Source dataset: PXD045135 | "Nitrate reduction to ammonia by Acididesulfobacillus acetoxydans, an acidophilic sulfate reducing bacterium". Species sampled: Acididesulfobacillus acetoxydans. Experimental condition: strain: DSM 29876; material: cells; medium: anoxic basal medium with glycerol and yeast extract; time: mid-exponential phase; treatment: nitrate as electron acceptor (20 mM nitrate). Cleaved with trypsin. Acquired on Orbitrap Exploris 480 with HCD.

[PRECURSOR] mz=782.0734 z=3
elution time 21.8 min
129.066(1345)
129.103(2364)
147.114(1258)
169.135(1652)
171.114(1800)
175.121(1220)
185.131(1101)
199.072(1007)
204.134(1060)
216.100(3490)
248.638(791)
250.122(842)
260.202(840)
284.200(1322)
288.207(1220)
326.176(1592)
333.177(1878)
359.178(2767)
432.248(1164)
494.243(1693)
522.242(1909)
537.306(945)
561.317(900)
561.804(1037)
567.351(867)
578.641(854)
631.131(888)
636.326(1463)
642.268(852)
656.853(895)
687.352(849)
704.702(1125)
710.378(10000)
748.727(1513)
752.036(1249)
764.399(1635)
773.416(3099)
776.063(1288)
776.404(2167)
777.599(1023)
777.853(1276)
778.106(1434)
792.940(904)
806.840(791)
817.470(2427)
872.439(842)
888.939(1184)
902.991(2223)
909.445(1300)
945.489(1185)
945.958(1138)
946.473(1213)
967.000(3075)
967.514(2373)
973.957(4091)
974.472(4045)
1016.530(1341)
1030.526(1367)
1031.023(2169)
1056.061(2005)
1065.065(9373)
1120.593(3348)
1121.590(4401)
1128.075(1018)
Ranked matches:
1. TNPVELKYSKDHDWAKVEGK, probable, 90%
Modified residues: none
Monoisotopic mass: 2343.1859 Da
Precursor mass error: +5.3 ppm
Share of listed intensity explained: 41%
Backbone bonds with an ion: 9 of 19
Protein match: Glycine cleavage system H protein (gcvH, A0A8S0VYB5)
Location: 2-21
Species: Acididesulfobacillus acetoxydans
Residues the ladder does not order: T1-N2, E5-Y8, S9-D13, W14-K16
Annotated peaks: 129.103 is y(1)-H2O, 147.114 is y(1), 199.072 is b(2)-NH3, 204.134 is y(2), 216.100 is b(2), 326.176 is int(PVE), 333.177 is y(3), 432.248 is y(4), 567.351 is int(PVELK), 636.326 is b(6)-H2O, 710.378 is y(18)+++, 776.063 is p-H2O+++, 776.404 is p-NH3+++, 817.470 is y(7), 945.489 is b(8), 967.000 is y(16)++, 1016.530 is y(17)++, 1056.061 is y(18)-H2O++, 1065.065 is y(18)++